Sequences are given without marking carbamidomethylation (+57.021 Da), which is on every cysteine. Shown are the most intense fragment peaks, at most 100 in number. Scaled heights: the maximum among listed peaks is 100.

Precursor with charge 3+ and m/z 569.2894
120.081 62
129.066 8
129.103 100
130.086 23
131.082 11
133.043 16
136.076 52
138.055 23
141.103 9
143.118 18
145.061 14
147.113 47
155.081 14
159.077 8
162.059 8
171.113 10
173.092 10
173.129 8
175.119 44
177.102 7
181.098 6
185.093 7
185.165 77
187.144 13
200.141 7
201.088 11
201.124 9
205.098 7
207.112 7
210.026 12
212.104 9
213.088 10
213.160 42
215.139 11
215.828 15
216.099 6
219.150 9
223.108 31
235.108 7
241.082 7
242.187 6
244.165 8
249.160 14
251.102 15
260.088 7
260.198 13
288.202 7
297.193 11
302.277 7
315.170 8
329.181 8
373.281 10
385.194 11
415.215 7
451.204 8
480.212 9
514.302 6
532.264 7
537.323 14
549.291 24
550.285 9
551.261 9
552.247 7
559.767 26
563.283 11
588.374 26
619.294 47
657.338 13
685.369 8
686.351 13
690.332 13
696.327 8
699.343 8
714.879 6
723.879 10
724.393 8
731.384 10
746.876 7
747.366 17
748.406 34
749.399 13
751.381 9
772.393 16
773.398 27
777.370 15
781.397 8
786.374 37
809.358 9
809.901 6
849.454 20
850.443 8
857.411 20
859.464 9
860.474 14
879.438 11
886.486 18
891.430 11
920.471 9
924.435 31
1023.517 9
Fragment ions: 147.113 is y1, 260.198 is y2, 373.281 is y3, 187.144 is y3++, 588.374 is y5, 748.406 is y6, 849.454 is y7, 920.471 is y8, 723.879 is y13++, 781.397 is y14++, 809.901 is y15++, 145.061 is b2, 260.088 is b3, 657.338 is b7, 786.374 is b8, 857.411 is b9, 129.103 is y1-H2O, 130.086 is y1-NH3, 242.187 is y2-H2O, 731.384 is y6-NH3, 714.879 is y13-H2O++, 772.393 is y14-H2O++, 563.283 is precursor-H2O+++, 329.181 is SQL internal, 133.043 is C(cam) immonium
Call: SGDLRGAEATCSQLLK
Match confidence: 99%
Chemical formula: C69H120N22O26S; Monoisotopic mass: 1704.8465 Da; Error: -0.1 ppm; Matched intensity: 31%; Bond coverage: 11 of 15; From protein: Uncharacterized protein (Esi_0113_0014, D8LD29); Order not fixed by the main ion series: L4-A7, S12-Q13

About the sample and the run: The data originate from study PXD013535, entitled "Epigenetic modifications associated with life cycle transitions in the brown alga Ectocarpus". organism=Ectocarpus siliculosus. Sample details: strain: Ec32; material: histones from isolated nuclei; extract: acid-extracted histones, SDS-PAGE gel band, protease digest. Enzyme: trypsin. Instrument = Q Exactive HF-X; fragmentation = HCD.